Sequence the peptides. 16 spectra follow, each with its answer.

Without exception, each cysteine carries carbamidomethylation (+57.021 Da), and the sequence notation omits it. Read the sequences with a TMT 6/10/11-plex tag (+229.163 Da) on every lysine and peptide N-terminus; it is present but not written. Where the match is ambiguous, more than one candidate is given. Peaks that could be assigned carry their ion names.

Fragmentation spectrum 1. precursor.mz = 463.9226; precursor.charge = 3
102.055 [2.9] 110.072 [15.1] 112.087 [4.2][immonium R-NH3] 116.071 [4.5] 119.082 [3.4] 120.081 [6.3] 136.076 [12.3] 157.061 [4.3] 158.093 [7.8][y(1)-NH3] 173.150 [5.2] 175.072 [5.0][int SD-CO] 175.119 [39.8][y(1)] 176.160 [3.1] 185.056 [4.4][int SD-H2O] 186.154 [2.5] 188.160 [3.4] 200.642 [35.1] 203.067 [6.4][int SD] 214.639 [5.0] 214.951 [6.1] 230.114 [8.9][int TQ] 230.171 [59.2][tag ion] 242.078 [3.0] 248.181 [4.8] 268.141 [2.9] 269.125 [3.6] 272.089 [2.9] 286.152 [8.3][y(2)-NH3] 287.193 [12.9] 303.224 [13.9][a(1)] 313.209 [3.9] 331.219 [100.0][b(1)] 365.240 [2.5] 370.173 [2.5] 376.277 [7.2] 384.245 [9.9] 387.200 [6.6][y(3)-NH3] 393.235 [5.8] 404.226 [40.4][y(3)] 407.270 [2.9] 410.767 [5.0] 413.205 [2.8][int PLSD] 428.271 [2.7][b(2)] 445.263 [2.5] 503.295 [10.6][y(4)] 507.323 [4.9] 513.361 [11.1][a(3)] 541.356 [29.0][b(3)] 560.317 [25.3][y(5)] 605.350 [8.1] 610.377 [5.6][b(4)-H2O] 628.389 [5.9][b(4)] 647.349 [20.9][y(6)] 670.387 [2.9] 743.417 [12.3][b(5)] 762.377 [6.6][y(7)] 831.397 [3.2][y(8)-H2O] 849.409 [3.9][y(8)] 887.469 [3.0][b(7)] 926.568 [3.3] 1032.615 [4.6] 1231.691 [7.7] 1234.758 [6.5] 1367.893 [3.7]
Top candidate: TPLSDSGVTQR (prob. 99%)

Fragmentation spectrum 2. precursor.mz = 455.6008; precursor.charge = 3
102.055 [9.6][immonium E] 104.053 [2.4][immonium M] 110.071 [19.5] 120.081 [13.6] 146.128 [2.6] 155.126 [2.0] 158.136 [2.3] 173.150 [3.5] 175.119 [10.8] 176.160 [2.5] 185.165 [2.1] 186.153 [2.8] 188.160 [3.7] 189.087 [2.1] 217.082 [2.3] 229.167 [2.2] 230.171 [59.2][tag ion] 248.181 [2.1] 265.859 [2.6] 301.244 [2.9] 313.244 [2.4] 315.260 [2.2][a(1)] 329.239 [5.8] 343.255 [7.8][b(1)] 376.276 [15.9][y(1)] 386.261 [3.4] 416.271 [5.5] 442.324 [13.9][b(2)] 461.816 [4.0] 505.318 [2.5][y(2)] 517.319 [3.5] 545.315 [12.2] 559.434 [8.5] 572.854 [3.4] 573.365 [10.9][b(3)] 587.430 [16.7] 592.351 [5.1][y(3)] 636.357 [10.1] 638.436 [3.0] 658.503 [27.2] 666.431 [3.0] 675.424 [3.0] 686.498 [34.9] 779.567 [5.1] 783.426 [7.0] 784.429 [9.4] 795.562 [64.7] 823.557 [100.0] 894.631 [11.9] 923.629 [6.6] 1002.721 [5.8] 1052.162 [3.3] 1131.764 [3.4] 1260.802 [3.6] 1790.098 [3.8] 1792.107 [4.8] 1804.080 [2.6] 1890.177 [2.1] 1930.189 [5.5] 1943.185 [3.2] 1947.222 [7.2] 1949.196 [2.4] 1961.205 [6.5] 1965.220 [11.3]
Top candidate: LVMAESEK (prob. 90%)

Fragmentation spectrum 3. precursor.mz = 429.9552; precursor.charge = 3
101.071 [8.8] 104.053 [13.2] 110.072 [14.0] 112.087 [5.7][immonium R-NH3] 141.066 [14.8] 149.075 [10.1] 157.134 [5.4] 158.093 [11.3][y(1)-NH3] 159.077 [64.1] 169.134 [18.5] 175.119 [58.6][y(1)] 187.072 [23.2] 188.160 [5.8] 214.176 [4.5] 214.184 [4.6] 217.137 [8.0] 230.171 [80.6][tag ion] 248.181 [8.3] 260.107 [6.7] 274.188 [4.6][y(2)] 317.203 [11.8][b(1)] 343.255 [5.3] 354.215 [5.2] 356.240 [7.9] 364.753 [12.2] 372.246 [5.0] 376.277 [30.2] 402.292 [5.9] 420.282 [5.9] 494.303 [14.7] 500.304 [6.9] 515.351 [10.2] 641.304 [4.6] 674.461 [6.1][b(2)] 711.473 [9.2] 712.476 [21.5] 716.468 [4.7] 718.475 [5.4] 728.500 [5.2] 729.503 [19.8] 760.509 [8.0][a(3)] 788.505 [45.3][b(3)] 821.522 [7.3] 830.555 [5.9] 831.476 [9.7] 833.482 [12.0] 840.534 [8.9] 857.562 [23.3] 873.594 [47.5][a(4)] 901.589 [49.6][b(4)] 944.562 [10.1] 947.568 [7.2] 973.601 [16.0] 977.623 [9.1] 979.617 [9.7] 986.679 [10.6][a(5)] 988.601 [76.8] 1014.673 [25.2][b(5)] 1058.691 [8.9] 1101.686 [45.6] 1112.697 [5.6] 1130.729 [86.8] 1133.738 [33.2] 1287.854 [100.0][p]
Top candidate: SKNILVR (prob. 98%)

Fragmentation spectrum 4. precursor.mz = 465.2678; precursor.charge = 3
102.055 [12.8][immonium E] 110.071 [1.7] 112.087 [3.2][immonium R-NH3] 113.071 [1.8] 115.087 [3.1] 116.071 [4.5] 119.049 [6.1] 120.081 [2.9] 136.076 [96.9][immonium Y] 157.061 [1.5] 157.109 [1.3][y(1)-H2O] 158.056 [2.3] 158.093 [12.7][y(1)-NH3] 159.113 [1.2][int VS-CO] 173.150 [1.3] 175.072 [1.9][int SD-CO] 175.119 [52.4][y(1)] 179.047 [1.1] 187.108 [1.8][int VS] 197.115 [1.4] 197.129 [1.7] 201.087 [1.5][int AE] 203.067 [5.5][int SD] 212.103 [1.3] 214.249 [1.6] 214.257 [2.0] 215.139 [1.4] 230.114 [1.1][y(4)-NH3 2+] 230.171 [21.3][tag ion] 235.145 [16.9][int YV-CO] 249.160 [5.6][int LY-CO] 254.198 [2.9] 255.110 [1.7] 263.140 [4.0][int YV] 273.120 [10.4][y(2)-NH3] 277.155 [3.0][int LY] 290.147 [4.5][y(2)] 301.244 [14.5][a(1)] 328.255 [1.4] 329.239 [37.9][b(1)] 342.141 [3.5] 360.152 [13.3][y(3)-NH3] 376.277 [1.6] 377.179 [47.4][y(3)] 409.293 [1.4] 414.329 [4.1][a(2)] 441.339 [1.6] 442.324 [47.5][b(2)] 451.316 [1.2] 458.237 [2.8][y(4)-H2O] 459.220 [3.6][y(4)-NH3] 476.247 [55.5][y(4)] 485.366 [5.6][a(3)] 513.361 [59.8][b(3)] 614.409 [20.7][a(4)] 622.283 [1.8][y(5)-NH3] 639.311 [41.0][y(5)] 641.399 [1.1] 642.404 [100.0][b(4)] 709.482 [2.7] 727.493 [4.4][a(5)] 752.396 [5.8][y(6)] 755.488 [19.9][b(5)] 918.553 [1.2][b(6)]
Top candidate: VLAELYVSDR (prob. 99%)

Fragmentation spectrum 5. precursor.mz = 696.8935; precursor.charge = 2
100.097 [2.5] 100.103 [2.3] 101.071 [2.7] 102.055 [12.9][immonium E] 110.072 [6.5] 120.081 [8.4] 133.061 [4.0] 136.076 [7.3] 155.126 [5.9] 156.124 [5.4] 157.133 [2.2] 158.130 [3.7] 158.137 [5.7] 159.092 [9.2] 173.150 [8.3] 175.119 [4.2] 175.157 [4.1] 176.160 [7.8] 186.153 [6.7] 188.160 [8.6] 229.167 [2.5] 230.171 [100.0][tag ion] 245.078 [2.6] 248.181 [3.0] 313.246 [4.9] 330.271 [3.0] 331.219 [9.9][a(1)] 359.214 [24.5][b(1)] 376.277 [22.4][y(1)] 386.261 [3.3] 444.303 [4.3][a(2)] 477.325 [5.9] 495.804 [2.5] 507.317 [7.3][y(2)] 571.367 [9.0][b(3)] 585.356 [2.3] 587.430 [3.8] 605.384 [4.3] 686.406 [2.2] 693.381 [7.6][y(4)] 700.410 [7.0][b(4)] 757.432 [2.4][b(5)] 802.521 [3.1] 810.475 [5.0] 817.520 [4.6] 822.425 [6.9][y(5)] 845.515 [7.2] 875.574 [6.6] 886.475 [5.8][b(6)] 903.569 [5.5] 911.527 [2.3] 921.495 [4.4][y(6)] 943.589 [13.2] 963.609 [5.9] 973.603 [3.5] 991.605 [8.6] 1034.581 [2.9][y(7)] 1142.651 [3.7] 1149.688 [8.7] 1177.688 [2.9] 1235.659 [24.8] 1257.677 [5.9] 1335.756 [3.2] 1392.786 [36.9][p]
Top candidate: ELVEGEMK (prob. 99%)

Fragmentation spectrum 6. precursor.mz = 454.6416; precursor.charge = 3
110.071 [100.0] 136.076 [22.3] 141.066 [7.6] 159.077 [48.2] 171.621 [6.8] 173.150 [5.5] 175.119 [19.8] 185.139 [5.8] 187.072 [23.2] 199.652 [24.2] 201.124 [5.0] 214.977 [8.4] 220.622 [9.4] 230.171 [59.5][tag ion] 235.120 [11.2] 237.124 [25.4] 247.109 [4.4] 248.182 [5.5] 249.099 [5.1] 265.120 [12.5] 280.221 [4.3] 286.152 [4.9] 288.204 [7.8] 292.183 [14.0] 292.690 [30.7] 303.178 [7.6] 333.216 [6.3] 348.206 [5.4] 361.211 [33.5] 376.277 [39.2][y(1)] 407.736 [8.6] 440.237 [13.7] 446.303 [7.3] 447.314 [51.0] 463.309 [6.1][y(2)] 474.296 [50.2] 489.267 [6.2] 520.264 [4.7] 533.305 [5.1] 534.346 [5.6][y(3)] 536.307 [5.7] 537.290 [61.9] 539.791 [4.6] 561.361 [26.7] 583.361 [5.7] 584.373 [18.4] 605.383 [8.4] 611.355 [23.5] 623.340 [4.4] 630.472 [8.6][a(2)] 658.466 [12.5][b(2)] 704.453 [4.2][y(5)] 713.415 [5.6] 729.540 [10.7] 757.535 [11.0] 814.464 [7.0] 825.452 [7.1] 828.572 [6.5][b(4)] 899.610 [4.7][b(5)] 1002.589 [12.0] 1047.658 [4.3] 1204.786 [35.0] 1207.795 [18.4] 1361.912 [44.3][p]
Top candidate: AKAVASK (prob. 85%); alternatively AKVAASK (prob. 5%)
The peaks leave doubt about the order of one residue pair.

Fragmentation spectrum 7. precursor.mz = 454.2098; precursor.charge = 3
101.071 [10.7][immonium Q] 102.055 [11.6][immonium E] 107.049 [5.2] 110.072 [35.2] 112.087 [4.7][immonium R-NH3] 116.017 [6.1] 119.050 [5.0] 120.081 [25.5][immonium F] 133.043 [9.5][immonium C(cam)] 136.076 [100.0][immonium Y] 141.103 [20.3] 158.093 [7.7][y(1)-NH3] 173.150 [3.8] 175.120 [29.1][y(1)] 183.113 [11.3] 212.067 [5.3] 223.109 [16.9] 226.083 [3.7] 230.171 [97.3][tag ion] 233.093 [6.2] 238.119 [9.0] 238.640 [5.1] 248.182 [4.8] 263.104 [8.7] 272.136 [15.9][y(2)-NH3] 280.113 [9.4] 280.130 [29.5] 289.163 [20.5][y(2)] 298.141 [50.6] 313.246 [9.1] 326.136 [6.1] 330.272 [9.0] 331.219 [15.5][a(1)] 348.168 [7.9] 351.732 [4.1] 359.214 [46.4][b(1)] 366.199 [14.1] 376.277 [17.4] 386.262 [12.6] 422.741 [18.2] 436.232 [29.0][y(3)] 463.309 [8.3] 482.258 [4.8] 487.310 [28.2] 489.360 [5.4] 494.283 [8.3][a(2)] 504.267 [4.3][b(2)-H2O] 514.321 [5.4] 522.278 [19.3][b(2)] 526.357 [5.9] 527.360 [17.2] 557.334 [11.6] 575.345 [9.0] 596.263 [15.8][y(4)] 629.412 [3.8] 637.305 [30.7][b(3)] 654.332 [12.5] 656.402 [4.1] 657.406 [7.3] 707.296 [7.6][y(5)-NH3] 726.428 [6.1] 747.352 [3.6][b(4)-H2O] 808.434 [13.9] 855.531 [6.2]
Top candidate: EYDQCFNR (prob. 99%)

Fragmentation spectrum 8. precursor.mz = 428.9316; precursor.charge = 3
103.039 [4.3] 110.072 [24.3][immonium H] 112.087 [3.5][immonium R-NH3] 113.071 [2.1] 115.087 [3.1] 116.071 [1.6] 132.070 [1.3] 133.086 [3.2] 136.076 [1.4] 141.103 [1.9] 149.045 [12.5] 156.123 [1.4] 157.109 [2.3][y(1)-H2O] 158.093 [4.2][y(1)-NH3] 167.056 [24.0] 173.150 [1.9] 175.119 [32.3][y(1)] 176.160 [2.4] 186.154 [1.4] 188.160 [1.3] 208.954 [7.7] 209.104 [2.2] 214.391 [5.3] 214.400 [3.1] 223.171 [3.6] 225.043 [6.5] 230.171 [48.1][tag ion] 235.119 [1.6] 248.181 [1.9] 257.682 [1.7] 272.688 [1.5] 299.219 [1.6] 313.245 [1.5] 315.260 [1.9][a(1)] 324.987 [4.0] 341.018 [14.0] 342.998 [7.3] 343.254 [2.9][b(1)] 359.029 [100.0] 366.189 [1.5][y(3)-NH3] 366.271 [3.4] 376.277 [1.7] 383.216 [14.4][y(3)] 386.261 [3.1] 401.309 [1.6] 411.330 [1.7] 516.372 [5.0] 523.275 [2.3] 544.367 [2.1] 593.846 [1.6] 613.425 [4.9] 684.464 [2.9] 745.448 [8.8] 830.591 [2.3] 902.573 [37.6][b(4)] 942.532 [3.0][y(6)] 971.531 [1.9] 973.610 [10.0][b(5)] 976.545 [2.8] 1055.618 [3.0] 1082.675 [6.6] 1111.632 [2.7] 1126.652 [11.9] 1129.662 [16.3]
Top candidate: LSKDAHR (prob. 85%)

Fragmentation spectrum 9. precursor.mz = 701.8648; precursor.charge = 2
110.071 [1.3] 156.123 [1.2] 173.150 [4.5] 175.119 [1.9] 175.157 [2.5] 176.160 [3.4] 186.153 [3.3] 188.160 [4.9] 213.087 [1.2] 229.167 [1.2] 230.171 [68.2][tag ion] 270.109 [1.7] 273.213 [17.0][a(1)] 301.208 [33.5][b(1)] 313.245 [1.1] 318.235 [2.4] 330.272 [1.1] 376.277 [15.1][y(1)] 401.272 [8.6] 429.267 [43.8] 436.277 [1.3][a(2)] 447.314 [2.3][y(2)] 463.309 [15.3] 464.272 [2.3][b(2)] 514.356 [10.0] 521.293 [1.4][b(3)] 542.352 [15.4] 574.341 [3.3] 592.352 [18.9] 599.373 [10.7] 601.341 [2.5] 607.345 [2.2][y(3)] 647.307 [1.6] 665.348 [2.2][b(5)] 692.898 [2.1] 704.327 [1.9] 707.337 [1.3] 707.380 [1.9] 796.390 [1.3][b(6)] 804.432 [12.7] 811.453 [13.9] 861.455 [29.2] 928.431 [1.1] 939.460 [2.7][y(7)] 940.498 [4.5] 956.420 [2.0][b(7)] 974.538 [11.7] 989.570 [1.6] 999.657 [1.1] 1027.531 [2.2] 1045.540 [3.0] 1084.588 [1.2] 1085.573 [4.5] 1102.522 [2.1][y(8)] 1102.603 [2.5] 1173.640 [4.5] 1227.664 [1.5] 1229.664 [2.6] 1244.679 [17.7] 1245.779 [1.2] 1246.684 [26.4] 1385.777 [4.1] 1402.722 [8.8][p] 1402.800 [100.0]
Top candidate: AYGGSMCAK (prob. 90%)

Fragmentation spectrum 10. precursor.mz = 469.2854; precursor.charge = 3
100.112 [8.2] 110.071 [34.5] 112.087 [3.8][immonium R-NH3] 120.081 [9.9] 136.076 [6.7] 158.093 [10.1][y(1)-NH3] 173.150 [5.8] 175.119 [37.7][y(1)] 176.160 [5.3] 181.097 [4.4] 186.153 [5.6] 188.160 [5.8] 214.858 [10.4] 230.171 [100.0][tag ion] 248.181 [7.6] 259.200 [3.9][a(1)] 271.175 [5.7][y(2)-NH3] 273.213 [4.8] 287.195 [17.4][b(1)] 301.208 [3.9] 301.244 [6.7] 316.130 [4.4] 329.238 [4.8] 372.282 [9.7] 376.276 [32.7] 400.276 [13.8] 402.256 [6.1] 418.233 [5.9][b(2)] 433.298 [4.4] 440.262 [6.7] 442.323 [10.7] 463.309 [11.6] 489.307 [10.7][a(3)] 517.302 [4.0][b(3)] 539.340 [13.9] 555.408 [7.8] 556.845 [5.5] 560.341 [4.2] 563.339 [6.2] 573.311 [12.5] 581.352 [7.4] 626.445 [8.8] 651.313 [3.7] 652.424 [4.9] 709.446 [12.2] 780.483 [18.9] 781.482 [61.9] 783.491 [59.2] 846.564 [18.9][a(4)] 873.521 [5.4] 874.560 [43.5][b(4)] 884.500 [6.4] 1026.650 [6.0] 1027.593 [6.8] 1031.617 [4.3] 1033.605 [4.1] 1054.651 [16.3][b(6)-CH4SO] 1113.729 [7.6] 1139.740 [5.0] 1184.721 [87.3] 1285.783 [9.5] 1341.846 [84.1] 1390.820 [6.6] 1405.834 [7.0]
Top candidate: GMVKPM(+15.99)IR (prob. 90%)

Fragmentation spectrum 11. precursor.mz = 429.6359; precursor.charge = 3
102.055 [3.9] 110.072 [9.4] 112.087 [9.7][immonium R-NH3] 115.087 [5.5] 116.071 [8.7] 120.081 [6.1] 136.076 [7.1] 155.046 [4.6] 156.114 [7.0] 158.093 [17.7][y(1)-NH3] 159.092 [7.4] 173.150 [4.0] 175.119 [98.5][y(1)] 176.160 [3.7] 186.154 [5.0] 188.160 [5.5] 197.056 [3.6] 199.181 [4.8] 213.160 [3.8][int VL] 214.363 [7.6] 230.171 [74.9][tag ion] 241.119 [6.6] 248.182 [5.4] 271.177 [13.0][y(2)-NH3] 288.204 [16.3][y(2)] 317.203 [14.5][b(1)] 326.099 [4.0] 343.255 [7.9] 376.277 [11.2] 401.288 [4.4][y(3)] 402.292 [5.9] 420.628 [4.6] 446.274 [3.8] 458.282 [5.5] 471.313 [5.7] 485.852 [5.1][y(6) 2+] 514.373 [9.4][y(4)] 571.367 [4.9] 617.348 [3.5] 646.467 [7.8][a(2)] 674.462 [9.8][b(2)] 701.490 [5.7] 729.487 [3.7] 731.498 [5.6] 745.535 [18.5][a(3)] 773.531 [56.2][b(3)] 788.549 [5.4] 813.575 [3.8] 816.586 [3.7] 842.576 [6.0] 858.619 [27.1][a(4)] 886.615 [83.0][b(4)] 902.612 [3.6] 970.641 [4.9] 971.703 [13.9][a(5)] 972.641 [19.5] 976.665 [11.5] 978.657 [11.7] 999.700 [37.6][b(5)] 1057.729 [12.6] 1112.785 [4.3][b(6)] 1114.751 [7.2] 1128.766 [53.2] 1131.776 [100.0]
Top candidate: SKVLILR (prob. 99%)

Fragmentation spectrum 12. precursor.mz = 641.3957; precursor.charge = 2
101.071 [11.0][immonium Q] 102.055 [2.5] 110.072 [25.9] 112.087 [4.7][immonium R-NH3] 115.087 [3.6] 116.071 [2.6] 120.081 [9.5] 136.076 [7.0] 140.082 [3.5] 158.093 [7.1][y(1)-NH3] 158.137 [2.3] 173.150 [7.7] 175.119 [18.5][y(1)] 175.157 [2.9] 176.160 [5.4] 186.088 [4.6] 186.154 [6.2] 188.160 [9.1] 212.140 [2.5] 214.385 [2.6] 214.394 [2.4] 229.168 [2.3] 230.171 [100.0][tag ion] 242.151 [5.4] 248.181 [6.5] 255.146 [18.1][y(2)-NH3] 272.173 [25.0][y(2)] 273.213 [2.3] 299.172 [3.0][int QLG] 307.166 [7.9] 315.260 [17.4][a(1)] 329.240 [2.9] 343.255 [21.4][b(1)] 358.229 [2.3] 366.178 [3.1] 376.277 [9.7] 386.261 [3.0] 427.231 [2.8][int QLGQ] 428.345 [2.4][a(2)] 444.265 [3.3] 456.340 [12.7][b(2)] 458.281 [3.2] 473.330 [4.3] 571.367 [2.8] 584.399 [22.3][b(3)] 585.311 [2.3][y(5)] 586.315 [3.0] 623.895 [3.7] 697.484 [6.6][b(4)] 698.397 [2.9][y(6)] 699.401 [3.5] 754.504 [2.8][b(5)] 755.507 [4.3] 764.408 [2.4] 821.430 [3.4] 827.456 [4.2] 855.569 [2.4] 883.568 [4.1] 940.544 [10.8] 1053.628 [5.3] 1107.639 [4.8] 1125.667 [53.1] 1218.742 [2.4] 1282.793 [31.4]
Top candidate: LLQLGQQPR (prob. 99%)

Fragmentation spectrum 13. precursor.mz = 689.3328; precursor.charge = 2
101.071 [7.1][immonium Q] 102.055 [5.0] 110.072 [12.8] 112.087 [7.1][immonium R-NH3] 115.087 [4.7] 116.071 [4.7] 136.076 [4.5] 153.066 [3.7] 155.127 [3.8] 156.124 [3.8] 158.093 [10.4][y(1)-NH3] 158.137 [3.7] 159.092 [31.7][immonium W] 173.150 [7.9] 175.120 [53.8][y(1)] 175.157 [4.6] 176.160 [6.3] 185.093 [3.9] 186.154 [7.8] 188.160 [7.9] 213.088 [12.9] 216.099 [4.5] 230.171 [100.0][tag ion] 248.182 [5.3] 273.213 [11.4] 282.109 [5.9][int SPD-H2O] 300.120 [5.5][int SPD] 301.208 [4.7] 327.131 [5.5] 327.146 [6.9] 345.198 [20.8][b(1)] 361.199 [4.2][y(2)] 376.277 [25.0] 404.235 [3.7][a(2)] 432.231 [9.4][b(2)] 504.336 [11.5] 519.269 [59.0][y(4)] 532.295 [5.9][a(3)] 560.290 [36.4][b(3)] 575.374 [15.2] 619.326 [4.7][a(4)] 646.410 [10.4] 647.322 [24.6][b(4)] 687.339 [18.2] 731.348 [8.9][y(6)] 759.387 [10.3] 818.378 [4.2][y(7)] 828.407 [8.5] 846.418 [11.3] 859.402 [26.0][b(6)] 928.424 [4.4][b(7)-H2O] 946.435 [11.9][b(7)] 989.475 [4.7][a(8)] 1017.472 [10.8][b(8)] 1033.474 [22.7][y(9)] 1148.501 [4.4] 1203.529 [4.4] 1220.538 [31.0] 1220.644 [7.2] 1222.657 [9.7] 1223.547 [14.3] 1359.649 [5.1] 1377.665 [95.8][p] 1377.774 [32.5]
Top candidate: DSQSPDSAWR (prob. 99%)

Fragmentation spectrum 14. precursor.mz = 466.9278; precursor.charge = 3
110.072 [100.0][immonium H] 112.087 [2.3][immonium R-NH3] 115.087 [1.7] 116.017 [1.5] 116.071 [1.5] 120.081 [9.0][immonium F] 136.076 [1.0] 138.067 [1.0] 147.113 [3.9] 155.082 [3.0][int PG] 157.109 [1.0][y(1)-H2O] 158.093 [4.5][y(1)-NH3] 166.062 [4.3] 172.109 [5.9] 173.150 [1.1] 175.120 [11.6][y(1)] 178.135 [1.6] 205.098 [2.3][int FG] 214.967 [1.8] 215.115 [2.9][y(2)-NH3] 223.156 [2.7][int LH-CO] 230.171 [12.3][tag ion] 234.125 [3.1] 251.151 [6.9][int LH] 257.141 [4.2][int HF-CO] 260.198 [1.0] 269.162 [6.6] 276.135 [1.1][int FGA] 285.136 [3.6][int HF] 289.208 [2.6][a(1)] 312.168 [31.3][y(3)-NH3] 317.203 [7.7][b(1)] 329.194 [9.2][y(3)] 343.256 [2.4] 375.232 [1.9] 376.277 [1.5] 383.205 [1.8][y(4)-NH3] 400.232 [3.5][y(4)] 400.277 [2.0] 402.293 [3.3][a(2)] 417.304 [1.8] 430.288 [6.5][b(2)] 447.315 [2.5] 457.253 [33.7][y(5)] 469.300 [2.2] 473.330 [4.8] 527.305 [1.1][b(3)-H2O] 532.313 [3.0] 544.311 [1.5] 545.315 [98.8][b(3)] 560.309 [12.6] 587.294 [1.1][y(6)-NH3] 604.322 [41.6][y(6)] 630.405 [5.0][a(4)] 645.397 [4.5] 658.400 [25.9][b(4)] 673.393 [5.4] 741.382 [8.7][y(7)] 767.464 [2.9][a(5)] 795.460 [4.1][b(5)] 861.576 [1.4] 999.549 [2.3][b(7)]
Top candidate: SLDLHFGAPGR (prob. 99%)

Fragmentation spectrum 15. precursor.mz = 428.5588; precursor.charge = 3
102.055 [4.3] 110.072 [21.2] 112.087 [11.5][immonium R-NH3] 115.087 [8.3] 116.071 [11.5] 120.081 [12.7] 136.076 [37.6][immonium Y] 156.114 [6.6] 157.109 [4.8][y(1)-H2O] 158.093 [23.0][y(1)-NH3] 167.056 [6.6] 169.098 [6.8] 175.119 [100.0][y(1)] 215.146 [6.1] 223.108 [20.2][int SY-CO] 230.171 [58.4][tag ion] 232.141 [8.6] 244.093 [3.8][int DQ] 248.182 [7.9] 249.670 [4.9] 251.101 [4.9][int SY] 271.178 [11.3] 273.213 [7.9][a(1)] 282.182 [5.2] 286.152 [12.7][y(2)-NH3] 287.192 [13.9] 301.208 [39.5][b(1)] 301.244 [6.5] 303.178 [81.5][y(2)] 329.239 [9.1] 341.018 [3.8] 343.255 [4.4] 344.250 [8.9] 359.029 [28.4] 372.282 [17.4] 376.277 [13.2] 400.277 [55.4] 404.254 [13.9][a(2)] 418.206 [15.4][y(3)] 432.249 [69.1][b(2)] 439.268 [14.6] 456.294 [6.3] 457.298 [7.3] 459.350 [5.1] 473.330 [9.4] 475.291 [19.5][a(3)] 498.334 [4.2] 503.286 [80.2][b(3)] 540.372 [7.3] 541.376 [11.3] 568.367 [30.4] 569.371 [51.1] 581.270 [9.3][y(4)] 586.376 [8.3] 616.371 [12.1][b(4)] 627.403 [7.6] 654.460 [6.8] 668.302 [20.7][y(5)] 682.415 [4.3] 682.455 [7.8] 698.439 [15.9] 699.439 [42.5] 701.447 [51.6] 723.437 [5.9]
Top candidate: AMALSYDQR (prob. 99%)

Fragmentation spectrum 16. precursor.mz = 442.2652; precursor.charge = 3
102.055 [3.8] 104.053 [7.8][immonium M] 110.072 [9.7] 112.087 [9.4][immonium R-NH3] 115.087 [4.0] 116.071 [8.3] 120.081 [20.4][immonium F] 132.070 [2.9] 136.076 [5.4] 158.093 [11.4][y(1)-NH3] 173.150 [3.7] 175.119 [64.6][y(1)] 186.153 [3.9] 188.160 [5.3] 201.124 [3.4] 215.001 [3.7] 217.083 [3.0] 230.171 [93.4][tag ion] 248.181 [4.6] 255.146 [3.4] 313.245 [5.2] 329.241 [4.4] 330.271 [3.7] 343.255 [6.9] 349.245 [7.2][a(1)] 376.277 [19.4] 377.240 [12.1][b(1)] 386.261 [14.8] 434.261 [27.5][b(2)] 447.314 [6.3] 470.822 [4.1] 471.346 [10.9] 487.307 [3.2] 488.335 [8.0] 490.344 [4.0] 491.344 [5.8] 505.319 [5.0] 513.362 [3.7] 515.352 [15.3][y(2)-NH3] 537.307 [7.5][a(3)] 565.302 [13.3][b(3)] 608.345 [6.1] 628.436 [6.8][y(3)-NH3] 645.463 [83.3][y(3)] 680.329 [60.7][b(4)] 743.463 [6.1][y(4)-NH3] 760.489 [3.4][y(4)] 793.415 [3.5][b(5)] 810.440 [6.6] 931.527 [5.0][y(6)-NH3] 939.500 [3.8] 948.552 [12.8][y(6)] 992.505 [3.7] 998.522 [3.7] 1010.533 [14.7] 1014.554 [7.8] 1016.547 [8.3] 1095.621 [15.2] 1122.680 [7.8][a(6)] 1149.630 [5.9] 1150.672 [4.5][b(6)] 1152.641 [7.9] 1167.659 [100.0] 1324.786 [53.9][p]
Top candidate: FGMDLKR (prob. 99%)

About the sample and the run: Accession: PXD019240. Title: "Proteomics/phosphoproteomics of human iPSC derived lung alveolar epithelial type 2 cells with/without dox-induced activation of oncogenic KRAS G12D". The sample comes from Homo sapiens. Digestion protease: trypsin. Acquisition was done on Q Exactive HF-X. Fragment peaks have been charge-reduced to 1+ wherever their charge could be determined.